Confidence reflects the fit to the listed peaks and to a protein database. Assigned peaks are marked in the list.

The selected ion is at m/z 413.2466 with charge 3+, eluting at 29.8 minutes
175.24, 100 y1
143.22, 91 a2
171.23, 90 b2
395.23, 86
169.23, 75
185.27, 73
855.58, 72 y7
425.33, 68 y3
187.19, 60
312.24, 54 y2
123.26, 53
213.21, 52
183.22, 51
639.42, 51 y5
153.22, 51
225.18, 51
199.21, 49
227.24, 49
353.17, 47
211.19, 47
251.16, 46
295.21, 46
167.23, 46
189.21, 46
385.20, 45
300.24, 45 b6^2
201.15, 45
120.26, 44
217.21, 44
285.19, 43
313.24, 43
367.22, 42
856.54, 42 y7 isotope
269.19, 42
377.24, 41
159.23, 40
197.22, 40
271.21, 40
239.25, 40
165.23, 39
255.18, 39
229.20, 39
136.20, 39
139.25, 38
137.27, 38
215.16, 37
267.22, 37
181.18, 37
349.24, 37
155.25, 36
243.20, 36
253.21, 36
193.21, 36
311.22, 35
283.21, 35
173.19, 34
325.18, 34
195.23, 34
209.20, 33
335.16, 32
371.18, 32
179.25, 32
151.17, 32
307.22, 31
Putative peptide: LGIVSETILHR
Reliability: 99%
Formula: C55H96N16O16; Calculated monoisotopic mass: 1236.7190 Da; Error: -0.8 ppm; Matched intensity: 21%; Bonds covered: 6 of 10; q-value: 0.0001; Protein: Eukaryotic translation initiation factor 4 gamma 2 (LOC411154, A0A7M7L7W3); Location: 177-187; Species: Apis mellifera; Order not shown by the fragments: L1-G2, I3-V4, S5-E6, T7-I8

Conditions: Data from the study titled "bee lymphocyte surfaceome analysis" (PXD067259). Origin (species): Apis mellifera. Enzyme: trypsin. Mass spectrometer: Orbitrap Exploris 240. Fragmentation method: HCD. Low-resolution MS/MS; allow 0.5 m/z on fragment masses.